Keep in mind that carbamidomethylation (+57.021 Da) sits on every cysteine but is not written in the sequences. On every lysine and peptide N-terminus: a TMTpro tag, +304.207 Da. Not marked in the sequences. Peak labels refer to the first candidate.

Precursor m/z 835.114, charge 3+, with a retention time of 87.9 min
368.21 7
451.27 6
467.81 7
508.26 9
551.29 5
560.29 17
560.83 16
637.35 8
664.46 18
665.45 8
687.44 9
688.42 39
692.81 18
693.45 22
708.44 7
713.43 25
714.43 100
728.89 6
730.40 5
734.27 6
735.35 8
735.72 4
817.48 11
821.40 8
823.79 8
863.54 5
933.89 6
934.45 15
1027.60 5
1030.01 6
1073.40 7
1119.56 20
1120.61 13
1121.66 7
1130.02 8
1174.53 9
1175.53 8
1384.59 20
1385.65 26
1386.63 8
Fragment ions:
368.21 → b4++
467.81 → b6++
551.29 → b2
560.29 → b8++
664.46 → b3
692.81 → y12++
730.40 → y6
735.35 → b4
863.54 → b5
934.45 → b6
1030.01 → b16++
1073.40 → y9
1119.56 → b8
1120.61 → b8 iso1
1130.02 → b18++
1174.53 → y10
1175.53 → y10 iso1
1384.59 → y12
Leading candidate: FVIAQANAPLTDDLHFAEAR - confident
Molecular formula: C107[13C]7H176N28[15N]2O33
Calculated monoisotopic mass: 2502.3192 Da
Explained intensity: 37%
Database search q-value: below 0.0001
Species: Streptomyces formicae
Measured neutral mass: 2502.320 Da
Order not fixed by the main ion series: F1-V2, N7-A8, P9-L10, D12-L14, H15-F16, A17-E18, A19-R20

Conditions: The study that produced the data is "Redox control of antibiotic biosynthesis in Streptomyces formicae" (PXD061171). Taxonomy: Streptomyces formicae. Sample details: material: whole-cell biomass; medium: SFM agar; time: 5 days growth. Enzyme: trypsin. Spectra were acquired by CID fragmentation; the instrument was Orbitrap Eclipse. MS2 resolution: low (0.5 m/z tolerance).